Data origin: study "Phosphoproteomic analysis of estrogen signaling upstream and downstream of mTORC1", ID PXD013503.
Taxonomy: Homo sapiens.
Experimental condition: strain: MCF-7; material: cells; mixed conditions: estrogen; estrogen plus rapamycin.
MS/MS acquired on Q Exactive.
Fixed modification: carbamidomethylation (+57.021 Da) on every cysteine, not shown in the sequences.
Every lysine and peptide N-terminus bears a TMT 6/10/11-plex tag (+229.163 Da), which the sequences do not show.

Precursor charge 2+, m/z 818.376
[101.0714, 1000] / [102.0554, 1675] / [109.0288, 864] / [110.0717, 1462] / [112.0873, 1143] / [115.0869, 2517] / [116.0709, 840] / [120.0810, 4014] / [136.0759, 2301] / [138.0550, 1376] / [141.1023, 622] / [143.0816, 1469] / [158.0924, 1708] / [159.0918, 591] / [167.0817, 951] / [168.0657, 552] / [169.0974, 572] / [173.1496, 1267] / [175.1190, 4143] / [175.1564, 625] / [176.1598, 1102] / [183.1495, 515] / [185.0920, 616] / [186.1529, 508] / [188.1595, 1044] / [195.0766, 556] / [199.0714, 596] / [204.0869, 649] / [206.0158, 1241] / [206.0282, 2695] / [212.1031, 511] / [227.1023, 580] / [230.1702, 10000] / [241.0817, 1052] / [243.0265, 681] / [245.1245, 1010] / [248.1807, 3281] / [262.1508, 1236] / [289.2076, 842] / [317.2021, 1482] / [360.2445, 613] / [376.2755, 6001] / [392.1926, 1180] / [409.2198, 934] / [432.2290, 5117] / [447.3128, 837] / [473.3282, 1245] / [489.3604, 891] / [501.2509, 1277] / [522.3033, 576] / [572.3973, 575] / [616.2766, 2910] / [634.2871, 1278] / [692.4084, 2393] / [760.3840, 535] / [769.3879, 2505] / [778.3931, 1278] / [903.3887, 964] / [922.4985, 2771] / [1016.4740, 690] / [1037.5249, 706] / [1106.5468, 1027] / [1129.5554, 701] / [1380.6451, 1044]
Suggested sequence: SDS[Phospho]DTEGLLFSR
Conf.: very strong, 99%
Modifications: phosphorylation on S3
Chemical formula: C63[13C]4H108N16[15N]O28P
Calculated mass: 1634.7392 Da
Species: Homo sapiens
Measured neutral mass: 1634.737 Da
Order not fixed by the main ion series: T5-E6, G7-L8
Fragment annotation:
- 102.06: imm(E)
- 112.09: imm(R-NH3)
- 120.08: imm(F)
- 158.09: y1-NH3+
- 175.12: y1+
- 230.17: tag ion
- 245.12: y2-NH3+
- 262.15: y2+
- 289.21: a1+
- 317.20: b1+
- 392.19: y3-NH3+
- 409.22: y3+
- 432.23: b2+
- 501.25: b3-H3PO4+
- 522.30: y4+
- 616.28: b4-H3PO4+
- 692.41: y6+
- 769.39: p-H3PO4++
- 903.39: b7-H3PO4+
- 922.50: y8+
- 1016.47: b8-H3PO4+
- 1037.52: y9+
- 1106.55: y10-H3PO4+
- 1129.56: b9-H3PO4+